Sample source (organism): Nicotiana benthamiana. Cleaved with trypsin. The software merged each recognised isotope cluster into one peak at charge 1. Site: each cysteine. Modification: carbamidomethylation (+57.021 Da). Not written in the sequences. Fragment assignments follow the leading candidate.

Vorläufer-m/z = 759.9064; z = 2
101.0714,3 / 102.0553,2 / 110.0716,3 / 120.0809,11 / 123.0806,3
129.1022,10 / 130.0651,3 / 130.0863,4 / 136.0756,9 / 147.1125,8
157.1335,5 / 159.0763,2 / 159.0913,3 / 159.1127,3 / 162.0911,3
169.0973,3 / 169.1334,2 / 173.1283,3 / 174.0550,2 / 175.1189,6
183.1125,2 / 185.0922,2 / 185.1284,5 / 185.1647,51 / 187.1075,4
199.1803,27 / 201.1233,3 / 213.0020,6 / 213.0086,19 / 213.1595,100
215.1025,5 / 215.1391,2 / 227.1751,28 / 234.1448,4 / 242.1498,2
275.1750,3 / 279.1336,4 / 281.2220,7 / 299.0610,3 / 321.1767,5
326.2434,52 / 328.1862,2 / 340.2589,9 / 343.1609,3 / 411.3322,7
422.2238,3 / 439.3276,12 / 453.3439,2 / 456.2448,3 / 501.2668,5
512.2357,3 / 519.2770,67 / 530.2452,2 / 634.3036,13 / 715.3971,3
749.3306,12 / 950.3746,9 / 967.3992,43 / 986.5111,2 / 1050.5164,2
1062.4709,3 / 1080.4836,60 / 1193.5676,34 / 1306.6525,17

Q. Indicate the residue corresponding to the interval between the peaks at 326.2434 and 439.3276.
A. Gap 113.0842: leucine or isoleucine (L/I), residue mass 113.0841.

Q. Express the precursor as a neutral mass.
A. 1517.798 Da, i.e. (m/z − 1.00728) × 2.

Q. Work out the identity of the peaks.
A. y1 +K (147.11), y2 +S (234.14), y3 +S (321.18), y4 +T (422.22), y5 +P (519.28), y6 +D (634.30), y7 +D (749.33), y8 +W[+31.9898] (967.40), y9 +I (1080.48), y10 +L (1193.57), y11 +L (1306.65), b2 +VL (213.16), b3 +L (326.24), b4 +L (439.33), y1-H2O (129.10), y1-NH3 (130.09), y5-H2O (501.27), y8-NH3 (950.37), y9-H2O (1062.47), a2 (185.16), a4 (411.33), LL-CO internal (199.18), LL internal (227.18), LLL internal (340.26), LLLI internal (453.34), imm. W (159.09)

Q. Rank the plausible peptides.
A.
1) VLLLIW[+31.9898]DDPTSSK - high

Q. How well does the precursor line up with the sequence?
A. Against the calculated m/z of 759.9061, the error is +0.3 ppm.

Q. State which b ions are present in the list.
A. b2, b3 and b4.

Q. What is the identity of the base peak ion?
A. What appears at m/z 213.1595 is b2, namely the first 2 residues (VL), charge 1+.